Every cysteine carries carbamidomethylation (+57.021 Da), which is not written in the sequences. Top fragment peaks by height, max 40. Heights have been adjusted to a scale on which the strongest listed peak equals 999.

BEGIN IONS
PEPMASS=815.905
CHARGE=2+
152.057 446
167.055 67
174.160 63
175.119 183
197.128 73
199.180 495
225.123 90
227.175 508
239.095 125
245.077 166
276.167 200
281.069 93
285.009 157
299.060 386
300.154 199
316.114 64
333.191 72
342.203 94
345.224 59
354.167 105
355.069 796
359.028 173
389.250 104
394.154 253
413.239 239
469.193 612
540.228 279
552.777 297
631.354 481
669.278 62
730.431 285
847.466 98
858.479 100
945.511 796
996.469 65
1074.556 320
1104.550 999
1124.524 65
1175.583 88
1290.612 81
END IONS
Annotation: y1 at 175.119 | b2-NH3 at 225.123 | y2 at 276.167 | int EDA at 316.114 | b3-NH3 at 354.167 | y3 at 389.250 | b4-NH3 at 469.193 | b5-NH3 at 540.228 | y5 at 631.354 | b6-NH3 at 669.278 | y7 at 858.479 | y8 at 945.511 | y9 at 1074.556
Candidate: QLEDAESQVNQLTR (confident, 99%)
Modified residues: none
Calculated mass: 1629.7958 Da
Explained intensity: 35%
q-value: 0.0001
Residues whose order the peaks leave open: Q1-A5, Q8-V9, N10-Q11

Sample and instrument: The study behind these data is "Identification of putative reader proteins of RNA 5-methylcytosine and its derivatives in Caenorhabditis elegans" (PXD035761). Taxon: Caenorhabditis elegans. Conditions of this sample: material: whole worm lysate, RNA bait pulldown; time: gravid adult; medium: NGM plates with E. coli HB101. The proteins were cleaved with trypsin. Measured on Q Exactive. Processing: isotope clusters collapsed and converted to charge 1; other peaks left as measured.